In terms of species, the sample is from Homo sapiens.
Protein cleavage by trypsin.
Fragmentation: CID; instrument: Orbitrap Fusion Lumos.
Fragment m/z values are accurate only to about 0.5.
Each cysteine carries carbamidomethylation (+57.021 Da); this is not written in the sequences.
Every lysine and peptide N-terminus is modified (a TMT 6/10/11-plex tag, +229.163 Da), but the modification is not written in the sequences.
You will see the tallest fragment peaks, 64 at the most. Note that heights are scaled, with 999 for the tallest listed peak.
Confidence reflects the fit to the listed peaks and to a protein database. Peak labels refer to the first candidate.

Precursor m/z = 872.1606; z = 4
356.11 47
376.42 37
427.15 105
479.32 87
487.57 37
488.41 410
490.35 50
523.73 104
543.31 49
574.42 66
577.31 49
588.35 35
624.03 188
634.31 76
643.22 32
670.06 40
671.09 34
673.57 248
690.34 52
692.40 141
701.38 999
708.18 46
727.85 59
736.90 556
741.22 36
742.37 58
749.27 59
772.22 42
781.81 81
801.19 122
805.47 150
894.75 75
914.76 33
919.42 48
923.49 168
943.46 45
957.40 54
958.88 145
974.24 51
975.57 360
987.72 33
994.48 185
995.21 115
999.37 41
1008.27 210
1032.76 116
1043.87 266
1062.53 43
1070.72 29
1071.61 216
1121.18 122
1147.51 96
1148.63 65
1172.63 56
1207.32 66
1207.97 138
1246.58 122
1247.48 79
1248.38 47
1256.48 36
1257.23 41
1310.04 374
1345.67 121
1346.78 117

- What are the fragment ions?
  1043.87 [b(16)++]; 673.57 [b(10)++]; 1008.27 [b(15)++]; 624.03 [b(9)++]; 994.48 [b(16)-H3PO4++]; 805.47 [b(5)]; 958.88 [b(15)-H3PO4++]; 1207.97 [b(20)-H3PO4++]; 801.19 [y(13)++]; 1246.58 [b(9)]; 1345.67 [b(10)]; 1346.78 [b(10) M+1]; 1032.76 [b(7)]; 523.73 [y(8)++]; 1147.51 [b(8)]; 1247.48 [b(9) M+1]; 634.31 [y(4)]; 1148.63 [b(8) M+1]; 957.40 [y(7)-NH3]; 690.34 [b(4)]; 490.35 [y(2)]; 543.31 [b(3)]; 577.31 [y(3)]; 919.42 [b(6)]; 943.46 [b(14)++]; 376.42 [y(1)]; 987.72 [y(16)++]

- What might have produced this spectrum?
  ISIFDNLDVVS[+79.9663]EDEEAPEEAPENGSNK
Confidence in the match: 99%
Alternative assignments: none in contention

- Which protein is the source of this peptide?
  Peregrin (BRPF1, P55201), residues 110 to 136.

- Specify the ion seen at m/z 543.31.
  The peak at m/z 543.31 is b(3): the first 3 residues (ISI), charge 1+.